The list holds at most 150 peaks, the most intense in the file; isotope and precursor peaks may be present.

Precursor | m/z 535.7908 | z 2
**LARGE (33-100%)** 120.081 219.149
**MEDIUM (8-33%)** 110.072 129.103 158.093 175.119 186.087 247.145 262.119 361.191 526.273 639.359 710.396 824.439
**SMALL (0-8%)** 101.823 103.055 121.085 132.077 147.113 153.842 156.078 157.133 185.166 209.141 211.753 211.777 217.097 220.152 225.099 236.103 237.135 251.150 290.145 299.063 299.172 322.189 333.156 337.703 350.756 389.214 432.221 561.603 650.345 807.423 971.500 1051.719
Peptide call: VFNAIHVDR 0.99
Mods: none
Formula: C48H75N15O13
Calculated mass: 1069.5669 Da
Cleavages seen: 8 of 8
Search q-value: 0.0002
Residues whose order the peaks leave open: none
Peak annotations: 175.119 is y1 | 290.145 is y2 | 389.214 is y3 | 526.273 is y4 | 639.359 is y5 | 710.396 is y6 | 824.439 is y7 | 971.500 is y8 | 247.145 is b2 | 361.191 is b3 | 432.221 is b4 | 158.093 is y1-NH3 | 219.149 is a2 | 186.087 is internal NA | 209.141 is internal HV-CO | 237.135 is internal HV | 251.150 is internal IH | 262.119 is internal FN | 299.172 is internal NAI | 322.189 is internal AIH | 333.156 is internal FNA | 110.072 is imm H | 120.081 is imm F | 121.085 is imm F isotope | 220.152 is a2 isotope

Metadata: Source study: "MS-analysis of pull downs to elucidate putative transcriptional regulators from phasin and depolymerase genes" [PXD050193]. The specimen is from Cupriavidus necator H16. Promoter pull-down assays with crude protein extracts of a Ralstonia eutropha (Cupriavidus necator) H16-derived PHA copolymer-producing strain were used to find putative transcriptional regulators of the phasin gene phaP1 and the depolymerase genes phaZ3 and phaZ5. Extracts came from the growth phase (24 h, basal PHA) and the PHA-accumulation phase (72 h) on canola oil. The sample: strain: Re2058/pCB113 (derived from H16); material: promoter pull-down eluate from crude protein extract; medium: mineral salts medium with canola oil and urea; treatment: promoter DNA pull-down. The digesting enzyme was trypsin. The instrument used was Q Exactive HF. Where isotope peaks gave a fragment's charge, it was converted to its singly charged m/z.